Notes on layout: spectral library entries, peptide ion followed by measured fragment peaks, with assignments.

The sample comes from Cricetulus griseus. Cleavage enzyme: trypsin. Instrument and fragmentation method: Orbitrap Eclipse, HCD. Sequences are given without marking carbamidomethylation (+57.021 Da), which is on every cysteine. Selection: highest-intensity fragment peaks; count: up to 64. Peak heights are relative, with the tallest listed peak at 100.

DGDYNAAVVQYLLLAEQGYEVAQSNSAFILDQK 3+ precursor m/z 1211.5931
(257.161,13%) [y2-H2O]
(258.144,20%) [y2-NH3]
(275.171,32%) [y2]
(288.083,16%) [b3]
(329.145,10%) [int. AEQ]
(349.149,10%) [int. YNA]
(390.196,64%) [y3]
(503.281,82%) [y4]
(548.163,12%) [b5-NH3]
(616.365,44%) [y5]
(619.202,16%) [b6-NH3]
(620.302,8%)
(636.225,37%) [b6]
(678.271,14%)
(689.266,9%) [b7-H2O]
(690.235,33%) [b7-NH3]
(707.257,34%) [b7]
(761.307,11%)
(763.436,37%) [y6]
(777.351,12%)
(788.324,8%) [b8-H2O]
(789.304,33%) [b8-NH3]
(801.508,8%)
(806.324,52%) [b8]
(807.338,14%)
(834.471,18%) [y7]
(848.395,8%)
(858.508,11%)
(888.379,13%) [b9-NH3]
(905.398,34%) [b9]
(921.499,26%) [y8]
(922.485,8%)
(930.523,11%)
(961.470,11%)
(976.463,9%)
(1016.440,9%) [b10-NH3]
(1033.460,21%) [b10]
(1035.545,42%) [y9]
(1036.522,12%)
(1047.505,9%)
(1115.591,10%)
(1122.579,73%) [y10]
(1196.524,28%) [b11]
(1232.611,9%) [y11-H2O]
(1233.612,23%) [y11-NH3]
(1250.646,53%) [y11]
(1251.622,31%)
(1292.578,13%) [b12-NH3]
(1304.651,9%) [y12-NH3]
(1309.601,31%) [b12]
(1321.668,100%) [y12]
(1405.681,10%) [b13-NH3]
(1420.735,39%) [y13]
(1422.701,31%) [b13]
(1423.673,15%)
(1535.787,18%) [b14]
(1549.789,26%) [y14]
(1606.807,10%) [b15]
(1712.862,11%) [y15]
(1769.856,23%) [y16]
(1898.917,12%)
(2026.958,13%) [y18]
(2098.039,15%) [y19]
(2099.000,13%)
Assignment confidence: almost certain, 99%

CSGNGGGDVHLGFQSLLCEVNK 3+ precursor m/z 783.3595
(175.119,13%)
(177.102,83%)
(185.164,10%)
(203.048,10%)
(205.097,39%)
(218.150,15%)
(219.151,12%)
(220.075,39%) [a2]
(226.118,11%)
(237.134,10%)
(248.069,39%) [b2]
(261.156,36%) [y2]
(262.118,54%)
(287.081,9%) [b3-H2O]
(305.091,17%) [b3]
(381.191,24%)
(382.195,28%)
(409.184,12%) [int. GDVH]
(410.190,15%)
(419.132,10%) [b4]
(462.229,11%)
(464.231,12%)
(481.264,15%)
(649.300,30%) [y5]
(678.289,12%)
(679.295,12%)
(680.299,16%)
(762.376,35%) [y6]
(772.894,17%) [y13²⁺]
(773.863,13%)
(774.356,17%)
(777.365,15%) [p-H2O³⁺]
(778.349,9%)
(793.343,19%)
(795.352,33%)
(822.432,26%) [y14²⁺]
(875.457,14%) [y7]
(924.407,12%)
(925.407,12%)
(936.966,16%) [y17²⁺]
(940.412,23%)
(941.409,33%)
(962.498,29%) [y8]
(965.479,31%) [y18²⁺]
(1022.485,15%) [y19²⁺]
(1042.497,14%) [y20-NH3²⁺]
(1051.011,57%) [y20²⁺]
(1053.480,13%)
(1054.436,21%) [b11]
(1055.437,52%)
(1056.435,100%)
(1086.016,14%) [y21-NH3²⁺]
(1090.546,16%) [y9]
(1094.530,21%) [y21²⁺]
(1154.501,24%)
(1155.501,65%)
(1156.501,73%)
(1237.628,10%) [y10]
(1294.636,45%) [y11]
(1303.573,12%)
(1359.600,14%)
(1360.592,32%)
(1361.615,10%)
(1407.721,26%) [y12]
Assignment confidence: almost certain, 99%